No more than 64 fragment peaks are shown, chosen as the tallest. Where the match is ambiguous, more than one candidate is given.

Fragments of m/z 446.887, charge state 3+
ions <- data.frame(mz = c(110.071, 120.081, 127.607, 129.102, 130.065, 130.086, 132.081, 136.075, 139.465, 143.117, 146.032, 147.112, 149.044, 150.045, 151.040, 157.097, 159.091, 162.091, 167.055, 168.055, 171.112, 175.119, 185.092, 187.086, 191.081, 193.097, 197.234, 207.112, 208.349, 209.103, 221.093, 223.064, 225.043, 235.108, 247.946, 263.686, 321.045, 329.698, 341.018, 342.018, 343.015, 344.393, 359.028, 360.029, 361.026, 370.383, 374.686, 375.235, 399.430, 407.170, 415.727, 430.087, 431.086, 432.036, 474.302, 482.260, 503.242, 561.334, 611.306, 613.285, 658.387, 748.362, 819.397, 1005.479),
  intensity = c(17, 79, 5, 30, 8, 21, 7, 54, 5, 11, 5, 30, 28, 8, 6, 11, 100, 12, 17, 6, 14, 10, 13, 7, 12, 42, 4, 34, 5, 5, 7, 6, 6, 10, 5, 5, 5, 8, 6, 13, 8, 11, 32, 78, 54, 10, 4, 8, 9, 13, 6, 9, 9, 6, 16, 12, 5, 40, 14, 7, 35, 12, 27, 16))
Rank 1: LGYWAHESTFK (confidence 0.99)
PTMs: none; Theoretical neutral mass: 1337.6404 Da; Explained intensity: 42%; From protein: DNA polymerase (2, P03680); Protein positions: 480-490; Stretches of unproven order: S8-F10
Explained peaks: immonium H 110.071, immonium F 120.081, y1-H2O 129.102, y1-NH3 130.086, immonium Y 136.075, a2 143.117, y1 147.112, immonium W 159.091, b2 171.112, y6++ 374.686, int. GYW 407.170, y4 482.260, y8++ 503.242, y5 611.306, y10++ 613.285, y6 748.362, y7 819.397, y8 1005.479
Apparently also in the isolation window: FSPSVSLR, 2+, precursor 446.75. Ions: y1 175.119, b2 235.108, y3 375.235, y4 474.302, y5 561.334, y6 658.387

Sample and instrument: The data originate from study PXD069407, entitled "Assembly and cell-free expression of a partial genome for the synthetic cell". Recorded for this sample: material: cell-free expression reaction (PURE system); time: 16 h at 37 °C; extract: tryptic digest. The digest was prepared with trypsin. Note that the instrument was Q Exactive.